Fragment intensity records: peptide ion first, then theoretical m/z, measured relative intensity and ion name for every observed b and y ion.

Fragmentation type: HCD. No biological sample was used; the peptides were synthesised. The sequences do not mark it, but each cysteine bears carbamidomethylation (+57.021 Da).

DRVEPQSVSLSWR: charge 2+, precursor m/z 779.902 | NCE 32
  175.119(25) (y1)
  272.135(8) (b2)
  361.198(4) (y2)
  371.204(3) (b3)
  406.698(1) (b7++)
  448.230(5) (y3)
  499.749(1) (b9++)
  500.246(32) (b4)
  530.283(10) (y9++)
  561.314(3) (y4)
  648.346(6) (y5)
  722.389(100) (y12++)
  725.358(4) (b6)
  747.415(3) (y6)
  812.390(4) (b7)
  834.447(8) (y7)
  911.458(6) (b8)
  962.505(2) (y8)
  998.490(5) (b9)
  1059.558(46) (y9)
  1111.574(5) (b10)
  1188.601(7) (y10)
  1198.606(8) (b11)
  1287.669(11) (y11)
  1384.686(5) (b12)

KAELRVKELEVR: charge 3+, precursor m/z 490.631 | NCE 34
  175.119(35) (y1)
  200.139(16) (b2)
  258.661(1) (y4++)
  274.187(49) (y2)
  299.687(1) (b5++)
  329.182(1) (b3)
  387.229(1) (y6++)
  403.230(3) (y3)
  413.269(1) (b7++)
  436.764(1) (y7++)
  442.266(1) (b4)
  477.790(1) (b8++)
  514.814(2) (y8++)
  516.314(6) (y4)
  534.332(1) (b9++)
  571.356(30) (y9++)
  598.367(1) (b5)
  598.854(2) (b10++)
  635.878(29) (y10++)
  645.357(5) (y5)
  648.388(1) (b11++)
  671.396(100) (y11++)
  697.436(2) (b6)
  773.452(3) (y6)
  825.531(1) (b7)
  872.520(3) (y7)

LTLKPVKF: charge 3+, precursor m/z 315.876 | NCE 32
  166.086(64) (y1)
  197.128(40) (y3++)
  215.139(18) (b2)
  294.181(100) (y2)
  393.250(14) (y3)
  490.302(54) (y4)
  618.397(24) (y5)

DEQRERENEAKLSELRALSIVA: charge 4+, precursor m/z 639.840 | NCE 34
  189.123(27) (y2)
  245.077(1) (b2)
  302.207(1) (y3)
  407.694(1) (b6++)
  472.215(2) (b7++)
  500.246(1) (b12+++)
  529.237(2) (b4)
  593.758(5) (b9++)
  629.276(2) (b10++)
  658.279(1) (b5)
  662.000(3) (b16+++)
  685.679(2) (b17+++)
  693.324(5) (b11++)
  723.373(7) (b18+++)
  749.866(1) (b12++)
  752.384(100) (b19+++)
  771.428(4) (y20+++)
  790.079(80) (b20+++)
  814.442(5) (y21+++)
  823.102(13) (b21+++)
  857.903(4) (b14++)
  1128.072(2) (b19++)
  1184.614(1) (b20++)

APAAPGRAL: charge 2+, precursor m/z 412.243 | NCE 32
  132.102(1) (y1)
  169.097(46) (b2)
  203.139(1) (y2)
  240.134(42) (b3)
  257.161(10) (y5++)
  292.679(1) (y6++)
  311.171(8) (b4)
  311.177(8) (b7++)
  359.240(1) (y3)
  376.724(17) (y8++)
  416.262(4) (y4)
  513.314(100) (y5)
  584.352(47) (y6)
  655.389(80) (y7)
  752.441(8) (y8)